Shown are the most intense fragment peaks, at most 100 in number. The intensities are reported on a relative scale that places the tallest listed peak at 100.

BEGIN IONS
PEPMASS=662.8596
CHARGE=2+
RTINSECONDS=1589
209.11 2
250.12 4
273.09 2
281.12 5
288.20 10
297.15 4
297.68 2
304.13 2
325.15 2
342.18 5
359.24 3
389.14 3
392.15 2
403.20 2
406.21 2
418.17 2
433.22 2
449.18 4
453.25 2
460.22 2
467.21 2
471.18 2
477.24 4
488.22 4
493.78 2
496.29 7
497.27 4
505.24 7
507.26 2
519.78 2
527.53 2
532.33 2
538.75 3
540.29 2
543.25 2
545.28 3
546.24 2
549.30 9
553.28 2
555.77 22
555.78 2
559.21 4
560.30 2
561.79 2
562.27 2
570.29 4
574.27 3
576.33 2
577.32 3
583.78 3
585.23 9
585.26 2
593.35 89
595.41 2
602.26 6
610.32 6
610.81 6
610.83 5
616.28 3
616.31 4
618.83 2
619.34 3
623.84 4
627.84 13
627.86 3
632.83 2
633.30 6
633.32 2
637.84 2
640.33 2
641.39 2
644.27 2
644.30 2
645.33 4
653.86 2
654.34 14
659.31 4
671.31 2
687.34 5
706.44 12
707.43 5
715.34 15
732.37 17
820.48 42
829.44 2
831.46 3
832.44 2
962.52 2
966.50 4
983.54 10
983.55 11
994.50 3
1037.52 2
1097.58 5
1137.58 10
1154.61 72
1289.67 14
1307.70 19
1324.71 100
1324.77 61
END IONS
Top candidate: AVGNYNLPHAIR [0.99]
Mods: none | Formula: C59H93N19O16 | Mass error: -0.1 ppm | Matched intensity: 57% | Bonds covered: 9 of 11 | Species: Caulobacter vibrioides | Observed mass: 1323.705 Da
Identified fragments: parent = 1324.71, y5 = 593.35, y10 = 1154.61, y7 = 820.48, b7 = 732.37, b7-NH3 = 715.34, parent-NH3++ = 654.34, y6 = 706.44, y10-NH3 = 1137.58, y2 = 288.20, y8 = 983.54, y9++ = 549.30, y4 = 496.29, b5 = 505.24, b6-NH3 = 602.26, b4 = 342.18, y9 = 1097.58, b5-NH3 = 488.22, b9 = 966.50, y3 = 359.24, y11-NH3++ = 618.83, y5-NH3 = 576.33, b4-NH3 = 325.15, b8 = 829.44, parent-H2O++ = 653.86, b10 = 1037.52

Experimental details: The biological source of the sample is Caulobacter vibrioides NA1000. Sample conditions: strain: NA1000; medium: PYE. Digestion: trypsin. Spectra from timsTOF Pro.